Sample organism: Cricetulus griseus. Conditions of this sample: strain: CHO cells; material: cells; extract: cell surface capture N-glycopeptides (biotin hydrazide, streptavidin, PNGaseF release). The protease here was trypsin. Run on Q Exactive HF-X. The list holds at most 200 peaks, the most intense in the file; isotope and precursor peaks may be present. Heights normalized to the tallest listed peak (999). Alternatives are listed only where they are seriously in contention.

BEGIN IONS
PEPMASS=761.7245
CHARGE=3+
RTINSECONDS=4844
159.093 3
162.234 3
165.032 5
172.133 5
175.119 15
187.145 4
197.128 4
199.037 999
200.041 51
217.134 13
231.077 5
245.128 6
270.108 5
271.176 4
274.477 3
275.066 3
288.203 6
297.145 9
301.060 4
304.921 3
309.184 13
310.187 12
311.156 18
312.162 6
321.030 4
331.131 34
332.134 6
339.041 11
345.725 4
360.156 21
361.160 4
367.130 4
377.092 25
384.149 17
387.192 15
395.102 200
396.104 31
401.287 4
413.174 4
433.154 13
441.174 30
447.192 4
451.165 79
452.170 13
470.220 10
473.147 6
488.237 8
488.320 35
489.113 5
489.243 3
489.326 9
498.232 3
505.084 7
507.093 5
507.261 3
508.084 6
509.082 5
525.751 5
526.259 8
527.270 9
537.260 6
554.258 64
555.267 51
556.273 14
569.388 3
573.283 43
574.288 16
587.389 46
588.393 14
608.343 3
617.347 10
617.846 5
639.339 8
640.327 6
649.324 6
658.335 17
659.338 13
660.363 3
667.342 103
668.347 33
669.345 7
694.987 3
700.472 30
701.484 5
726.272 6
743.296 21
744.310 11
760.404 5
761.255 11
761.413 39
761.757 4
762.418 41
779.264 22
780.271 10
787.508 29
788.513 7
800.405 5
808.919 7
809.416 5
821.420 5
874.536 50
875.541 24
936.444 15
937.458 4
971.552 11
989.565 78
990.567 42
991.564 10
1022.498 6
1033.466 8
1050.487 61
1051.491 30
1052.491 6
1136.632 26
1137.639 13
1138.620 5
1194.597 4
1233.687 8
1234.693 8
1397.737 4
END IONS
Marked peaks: 667.342 b6+ | 989.565 y9+ | 554.258 b5+ | 1050.487 b10+ | 874.536 y8+ | 587.389 y5+ | 990.567 y9+ isotope | 488.320 y4+ | 668.347 b6+ isotope | 700.472 y6+ | 441.174 b4+ | 1051.491 b10+ isotope | 787.508 y7+ | 1136.632 y10+ | 875.541 y8+ isotope | 360.156 int(PFN(+0.98)) | 384.149 int(PGDN) | 175.119 y1+ | 936.444 b9+ | 588.393 y5+ isotope | 1137.639 y10+ isotope | 971.552 y9-H2O+ | 617.347 y11++ | 991.564 y9+ 2nd isotope | 489.326 y4+ isotope | 1233.687 y11+ | 1234.693 y11+ isotope | 1033.466 b10-NH3+ | 526.259 a5+ | 808.919 y15++ | 788.513 y7+ isotope | 669.345 b6+ 2nd isotope | 1052.491 b10+ 2nd isotope | 288.203 y2+ | 1022.498 a10+ | 270.108 int(PGD) | 525.751 b10++ | 617.846 y11++ isotope | 821.420 b8+ | 809.416 y15++ isotope | 800.405 y15-NH3++ | 401.287 y3+ | 271.176 y2-NH3+ | 361.160 int(PFN(+0.98)) isotope | 447.192 int(PFN(+0.98)S) | 608.343 y11-H2O++
Top candidate: DSTHIIPGDNPFN(+0.98)SSLVSLIR - 0.99
PTMs: deamidation on N13; Elemental formula: C100H159N27O34; Theoretical neutral mass: 2282.1543 Da; Mass error: -1.1 ppm; Share of listed intensity explained: 31%; Cleavages seen: 16 of 20; Neutral mass: 2282.152 Da